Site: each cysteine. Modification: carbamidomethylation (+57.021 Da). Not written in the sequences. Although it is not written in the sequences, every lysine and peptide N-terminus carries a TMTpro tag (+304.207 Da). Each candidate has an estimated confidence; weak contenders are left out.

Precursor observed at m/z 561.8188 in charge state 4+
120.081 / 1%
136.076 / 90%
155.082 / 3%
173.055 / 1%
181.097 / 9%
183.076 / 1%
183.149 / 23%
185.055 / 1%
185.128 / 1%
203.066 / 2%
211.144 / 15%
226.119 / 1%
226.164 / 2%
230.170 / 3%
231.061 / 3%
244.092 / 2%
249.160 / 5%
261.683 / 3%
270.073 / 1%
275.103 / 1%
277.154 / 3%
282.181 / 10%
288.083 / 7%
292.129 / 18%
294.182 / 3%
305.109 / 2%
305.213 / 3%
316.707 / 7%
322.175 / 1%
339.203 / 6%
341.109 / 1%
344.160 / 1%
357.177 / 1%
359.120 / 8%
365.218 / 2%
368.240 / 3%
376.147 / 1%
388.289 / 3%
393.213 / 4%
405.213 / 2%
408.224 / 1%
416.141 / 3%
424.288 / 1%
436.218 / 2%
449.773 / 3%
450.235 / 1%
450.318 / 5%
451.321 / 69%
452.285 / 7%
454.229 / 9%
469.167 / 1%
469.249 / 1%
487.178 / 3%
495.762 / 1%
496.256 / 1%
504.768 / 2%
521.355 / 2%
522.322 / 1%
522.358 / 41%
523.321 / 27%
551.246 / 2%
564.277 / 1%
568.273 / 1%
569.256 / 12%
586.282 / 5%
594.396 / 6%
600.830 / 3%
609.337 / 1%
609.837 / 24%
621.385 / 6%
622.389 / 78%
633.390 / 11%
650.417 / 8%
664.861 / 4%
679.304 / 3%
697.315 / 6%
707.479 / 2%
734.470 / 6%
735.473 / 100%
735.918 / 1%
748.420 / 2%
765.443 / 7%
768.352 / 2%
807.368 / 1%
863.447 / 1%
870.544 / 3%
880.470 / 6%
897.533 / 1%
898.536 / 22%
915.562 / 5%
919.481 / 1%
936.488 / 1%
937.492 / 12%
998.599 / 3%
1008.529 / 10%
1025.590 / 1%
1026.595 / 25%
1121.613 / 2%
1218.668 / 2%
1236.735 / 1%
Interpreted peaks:
* 451.321 = y1 +K
* 226.164 = y1 2+
* 522.358 = y2 +A
* 261.683 = y2 2+
* 650.417 = y3 +Q
* 765.443 = y4 +D
* 880.470 = y5 +N(deam)
* 937.492 = y6 +G
* 469.249 = y6 2+
* 1008.529 = y7 +A
* 504.768 = y7 2+
* 1121.613 = y8 +L
* 1218.668 = y9 +P
* 609.837 = y9 2+
* 452.285 = b1 +F
* 523.321 = b2 +A
* 622.389 = b3 +V
* 735.473 = b4 +L
* 898.536 = b5 +Y
* 1026.595 = b6 +Q
* 1236.735 = b8 +PL
* 633.390 = y3-NH3
* 748.420 = y4-NH3
* 863.447 = y5-NH3
* 919.481 = y6-H2O
* 495.762 = y7-H2O 2+
* 496.256 = y7-NH3 2+
* 600.830 = y9-H2O 2+
* 664.861 = y10-H2O 2+
* 424.288 = a1
* 594.396 = a3
* 707.479 = a4
* 870.544 = a5
* 998.599 = a6
* 173.055 = GN(deam) internal
* 183.149 = PL-CO internal
* 185.128 = LA internal
* 203.066 = N(deam)D-CO internal
* 211.144 = PL internal
* 226.119 = QP internal
* 231.061 = N(deam)D internal
* 244.092 = DQ internal
* 249.160 = LY-CO internal
* 277.154 = LY internal
* 282.181 = PLA internal
* 288.083 = GN(deam)D internal
* 292.129 = YQ internal
* 339.203 = QPL internal
* 357.177 = LAGN(deam) internal
* 359.120 = N(deam)DQ internal
* 405.213 = LYQ internal
* 416.141 = GN(deam)DQ internal
* 454.229 = PLAGN(deam) internal
* 569.256 = PLAGN(deam)D internal
* 120.081 = imm F
* 136.076 = imm Y
* 305.213 = intact tag
Candidate sequences:
- FAVLYQPLAGN(deam)DQAK: 0.99
Mods: deamidation on N11; Formula: C91[13C]14H164N20[15N]4O29; Error: +0.6 ppm; Species: Mus musculus; Measured neutral mass: 2243.246 Da; Order not shown by the fragments: none

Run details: Species sampled: Mus musculus. The sample: extract: streptavidin-enriched biotinylated proteins; fraction: fraction 8. Digested with trypsin. Precursors were fragmented using HCD.